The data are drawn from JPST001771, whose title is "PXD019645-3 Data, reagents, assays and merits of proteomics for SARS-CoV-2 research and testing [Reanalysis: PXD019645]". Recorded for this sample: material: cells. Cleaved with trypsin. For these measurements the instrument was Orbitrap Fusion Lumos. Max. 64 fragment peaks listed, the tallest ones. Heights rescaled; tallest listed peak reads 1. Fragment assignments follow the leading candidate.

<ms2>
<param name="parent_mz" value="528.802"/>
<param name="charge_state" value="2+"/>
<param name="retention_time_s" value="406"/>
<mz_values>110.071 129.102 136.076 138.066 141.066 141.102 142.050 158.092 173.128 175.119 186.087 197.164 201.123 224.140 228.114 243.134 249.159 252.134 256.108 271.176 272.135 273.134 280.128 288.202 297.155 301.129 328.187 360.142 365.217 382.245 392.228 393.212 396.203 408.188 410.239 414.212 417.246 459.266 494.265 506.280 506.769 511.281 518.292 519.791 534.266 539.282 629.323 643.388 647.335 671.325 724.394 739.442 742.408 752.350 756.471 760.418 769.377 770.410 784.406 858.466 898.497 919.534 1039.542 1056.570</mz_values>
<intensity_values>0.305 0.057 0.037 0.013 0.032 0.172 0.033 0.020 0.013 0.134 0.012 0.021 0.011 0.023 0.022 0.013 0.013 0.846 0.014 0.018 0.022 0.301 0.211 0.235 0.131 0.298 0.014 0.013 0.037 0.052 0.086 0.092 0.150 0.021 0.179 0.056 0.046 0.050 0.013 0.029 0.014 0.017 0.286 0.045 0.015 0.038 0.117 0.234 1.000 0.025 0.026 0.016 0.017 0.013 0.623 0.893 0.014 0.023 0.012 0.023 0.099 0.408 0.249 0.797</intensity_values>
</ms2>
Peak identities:
mz,ion
175.119,y1
459.266,y4
643.388,y6
756.471,y7
919.534,y8
301.129,b2
414.212,b3
158.092,y1-NH3
272.135,y2-NH3
739.442,y7-NH3
396.203,b3-H2O
273.134,a2
519.791,p-H2O²⁺
110.071,imm(H)
136.076,imm(Y)
Call: HYLLAAVNR [0.99]
Molecular formula: C48H77N15O12; Matched intensity: 31%; Measured neutral mass: 1055.589 Da